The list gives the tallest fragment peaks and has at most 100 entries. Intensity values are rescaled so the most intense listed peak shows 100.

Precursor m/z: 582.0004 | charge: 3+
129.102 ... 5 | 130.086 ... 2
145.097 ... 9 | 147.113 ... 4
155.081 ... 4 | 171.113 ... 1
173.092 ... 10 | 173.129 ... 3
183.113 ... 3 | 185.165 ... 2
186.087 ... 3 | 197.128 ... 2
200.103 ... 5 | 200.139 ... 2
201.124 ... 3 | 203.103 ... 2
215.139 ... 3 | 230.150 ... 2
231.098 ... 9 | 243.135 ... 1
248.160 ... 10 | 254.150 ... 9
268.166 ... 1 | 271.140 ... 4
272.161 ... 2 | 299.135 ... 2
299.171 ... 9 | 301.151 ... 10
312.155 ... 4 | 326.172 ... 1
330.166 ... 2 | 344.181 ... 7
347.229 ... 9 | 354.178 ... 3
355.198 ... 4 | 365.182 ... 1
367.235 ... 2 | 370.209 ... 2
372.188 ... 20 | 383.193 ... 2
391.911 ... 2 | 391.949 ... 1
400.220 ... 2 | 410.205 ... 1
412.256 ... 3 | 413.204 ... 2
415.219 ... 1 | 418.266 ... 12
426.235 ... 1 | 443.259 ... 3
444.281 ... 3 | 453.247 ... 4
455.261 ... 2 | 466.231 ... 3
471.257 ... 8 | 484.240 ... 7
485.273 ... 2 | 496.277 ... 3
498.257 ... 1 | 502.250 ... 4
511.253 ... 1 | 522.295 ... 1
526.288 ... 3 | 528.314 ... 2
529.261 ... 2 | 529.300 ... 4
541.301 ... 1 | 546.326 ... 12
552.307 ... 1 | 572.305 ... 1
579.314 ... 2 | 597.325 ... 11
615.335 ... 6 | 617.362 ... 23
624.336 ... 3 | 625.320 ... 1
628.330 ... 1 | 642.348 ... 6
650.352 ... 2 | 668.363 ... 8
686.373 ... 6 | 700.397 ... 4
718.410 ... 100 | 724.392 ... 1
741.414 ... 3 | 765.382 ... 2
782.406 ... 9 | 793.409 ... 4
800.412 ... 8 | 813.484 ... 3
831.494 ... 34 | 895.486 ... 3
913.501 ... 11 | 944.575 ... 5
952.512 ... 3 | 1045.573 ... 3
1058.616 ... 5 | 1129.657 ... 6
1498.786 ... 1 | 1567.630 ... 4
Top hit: ATVTELANLITAQAVTK (99%)
Molecular formula: C76H134N20O26
Calculated monoisotopic mass: 1742.9778 Da
Matched intensity: 81%
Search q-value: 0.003
Protein: Chemotaxis protein CheX (cheX, A0A0B7GUY3)
Residues: 86-102
Annotation: 129.10 (y1-H2O), 130.09 (y1-NH3), 145.10 (a2), 147.11 (y1), 155.08 (b2-H2O), 171.11 (internal AV), 173.09 (b2), 186.09 (internal AN), 197.13 (internal IT-H2O), 200.10 (internal AQ), 201.12 (y4-NH3++), 203.10 (internal TE-CO), 215.14 (internal IT), 230.15 (y2-H2O), 231.10 (internal TE), 243.14 (internal EL), 248.16 (y2), 254.15 (b3-H2O), 271.14 (internal AQA), 272.16 (b3), 299.17 (internal LAN), 301.15 (internal TAQ), 312.16 (internal VTE-H2O), 326.17 (internal TEL-H2O), 330.17 (internal VTE), 344.18 (internal TEL), 347.23 (y3), 355.20 (b4-H2O), 370.21 (internal AQAV), 372.19 (internal TAQA), 400.22 (internal QAVT), 412.26 (internal LANL), 415.22 (internal TELA), 418.27 (y4), 484.24 (b5-H2O), 502.25 (b5), 528.31 (y5-H2O), 529.30 (y5-NH3), 546.33 (y5), 597.33 (b6-H2O), 615.34 (b6), 617.36 (y6), 668.36 (b7-H2O), 686.37 (b7), 700.40 (y7-H2O), 718.41 (y7), 782.41 (b8-H2O), 800.41 (b8), 813.48 (y8-H2O), 831.49 (y8), 895.49 (b9-H2O), 913.50 (b9), 944.58 (y9), 1058.62 (y10), 1129.66 (y11)

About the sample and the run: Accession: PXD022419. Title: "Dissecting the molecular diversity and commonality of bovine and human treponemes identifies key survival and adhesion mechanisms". Conditions of this sample: organism: Treponema phagedenis; material: cell pellet. The proteins were cleaved with trypsin. The spectra were recorded on Q Exactive.